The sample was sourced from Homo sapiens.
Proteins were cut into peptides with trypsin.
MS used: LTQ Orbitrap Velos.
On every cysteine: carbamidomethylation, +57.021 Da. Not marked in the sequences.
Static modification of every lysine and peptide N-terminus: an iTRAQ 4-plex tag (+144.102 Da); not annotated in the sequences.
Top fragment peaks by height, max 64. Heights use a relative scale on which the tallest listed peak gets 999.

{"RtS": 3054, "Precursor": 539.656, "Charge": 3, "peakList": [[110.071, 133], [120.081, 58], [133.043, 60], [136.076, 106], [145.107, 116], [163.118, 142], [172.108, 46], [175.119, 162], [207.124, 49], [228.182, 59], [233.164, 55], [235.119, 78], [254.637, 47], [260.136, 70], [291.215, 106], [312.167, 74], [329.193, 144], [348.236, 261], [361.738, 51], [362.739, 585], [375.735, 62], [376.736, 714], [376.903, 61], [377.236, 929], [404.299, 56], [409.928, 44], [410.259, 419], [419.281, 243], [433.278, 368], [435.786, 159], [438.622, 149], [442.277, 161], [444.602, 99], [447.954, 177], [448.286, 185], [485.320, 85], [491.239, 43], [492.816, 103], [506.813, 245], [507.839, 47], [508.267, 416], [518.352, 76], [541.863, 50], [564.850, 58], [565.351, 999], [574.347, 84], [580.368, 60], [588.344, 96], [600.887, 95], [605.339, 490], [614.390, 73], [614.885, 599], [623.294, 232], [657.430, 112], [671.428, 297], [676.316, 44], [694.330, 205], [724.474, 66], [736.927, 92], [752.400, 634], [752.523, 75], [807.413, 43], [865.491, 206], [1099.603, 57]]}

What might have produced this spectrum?
TKPHLFYIPGR, 99%

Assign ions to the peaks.
imm H 110.071
imm F 120.081
imm Y 136.076
cleaved tag 145.107
y1 175.119
y3-NH3 312.167
y3 329.193
b4++ 376.736
b5++ 433.278
y4 442.277
b6++ 506.813
b2 518.352
b7++ 588.344
y5 605.339
y7 865.491
y9 1099.603